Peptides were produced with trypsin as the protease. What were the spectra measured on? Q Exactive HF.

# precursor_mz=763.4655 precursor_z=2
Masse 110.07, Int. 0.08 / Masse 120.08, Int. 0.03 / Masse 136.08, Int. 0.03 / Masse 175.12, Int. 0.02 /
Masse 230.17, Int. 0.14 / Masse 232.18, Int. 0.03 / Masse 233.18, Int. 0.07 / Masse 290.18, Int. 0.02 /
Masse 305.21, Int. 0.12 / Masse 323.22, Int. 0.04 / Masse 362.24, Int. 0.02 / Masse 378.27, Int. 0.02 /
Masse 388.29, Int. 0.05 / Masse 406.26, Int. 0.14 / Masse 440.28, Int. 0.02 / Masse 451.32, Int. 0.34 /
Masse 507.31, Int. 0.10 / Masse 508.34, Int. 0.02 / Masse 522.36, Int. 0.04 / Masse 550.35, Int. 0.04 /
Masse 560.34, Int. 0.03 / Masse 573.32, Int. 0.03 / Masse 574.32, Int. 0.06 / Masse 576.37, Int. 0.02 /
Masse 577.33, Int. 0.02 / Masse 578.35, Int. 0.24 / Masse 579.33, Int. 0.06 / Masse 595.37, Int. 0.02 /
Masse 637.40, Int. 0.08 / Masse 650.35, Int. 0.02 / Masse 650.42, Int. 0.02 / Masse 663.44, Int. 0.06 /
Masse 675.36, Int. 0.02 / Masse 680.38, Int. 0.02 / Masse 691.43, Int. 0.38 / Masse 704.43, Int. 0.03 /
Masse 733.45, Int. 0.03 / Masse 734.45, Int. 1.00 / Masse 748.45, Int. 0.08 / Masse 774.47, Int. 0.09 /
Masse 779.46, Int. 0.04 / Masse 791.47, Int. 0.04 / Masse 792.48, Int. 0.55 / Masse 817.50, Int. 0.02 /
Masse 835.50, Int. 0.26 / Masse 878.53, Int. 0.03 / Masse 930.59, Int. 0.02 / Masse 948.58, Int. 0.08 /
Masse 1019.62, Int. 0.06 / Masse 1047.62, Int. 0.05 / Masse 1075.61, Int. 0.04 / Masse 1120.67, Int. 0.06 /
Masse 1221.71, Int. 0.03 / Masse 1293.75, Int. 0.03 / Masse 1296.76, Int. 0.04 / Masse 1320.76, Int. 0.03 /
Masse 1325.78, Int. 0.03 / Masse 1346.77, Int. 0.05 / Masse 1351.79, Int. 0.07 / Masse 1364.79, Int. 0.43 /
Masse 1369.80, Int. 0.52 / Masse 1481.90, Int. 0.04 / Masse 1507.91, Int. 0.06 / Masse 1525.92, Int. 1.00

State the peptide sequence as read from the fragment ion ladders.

For the precursor at m/z 763.4655 in charge state 2+, the neutral mass is 1524.916 Da.

Starting from water plus a proton (19.018), the y series reads from the C-terminus:
y1 451.32: +432.30 = K(+304.21)
y2 637.40: +186.08 = W
y3 734.45: +97.05 = P
y4 835.50: +101.05 = T
y5 948.58: +113.08 = L/I
y6 1019.62: +71.04 = A
y7 1120.67: +101.05 = T
How far from the last y ion to MH+? 405.25 = T with the terminal +304.21

b series, reading in from the N-terminus, initial value a proton (1.007):
b1 406.26: +405.25 = T with the terminal +304.21
b2 507.31: +101.05 = T
b3 578.35: +71.04 = A
b4 691.43: +113.08 = L/I
b5 792.48: +101.05 = T
b7 1075.61: +283.13 = perhaps P + W (order unknown)
From the final b ion to the full peptide (MH+, water subtracted): 432.30 = K(+304.21)

Sequence matched: (tmtpro)-TTALTPWK(tmtpro) (theoretical mass 1524.916 Da). The steps do not tell L from I, so the letters chosen there are not shown by the ladders.

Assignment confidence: near certain
Marked peaks: 1525.92: parent, 734.45: y3, 792.48: b5, 691.43: b4, 451.32: y1, 835.50: y4, 578.35: b3, 406.26: b1, 305.21: intact tag, 507.31: b2, 774.47: b5-H2O, 948.58: y5, 637.40: y2, 663.44: a4, 1120.67: y7, 1019.62: y6, 1047.62: a7, 550.35: a3, 1075.61: b7, 560.34: b3-H2O, 378.27: a1, 817.50: y4-H2O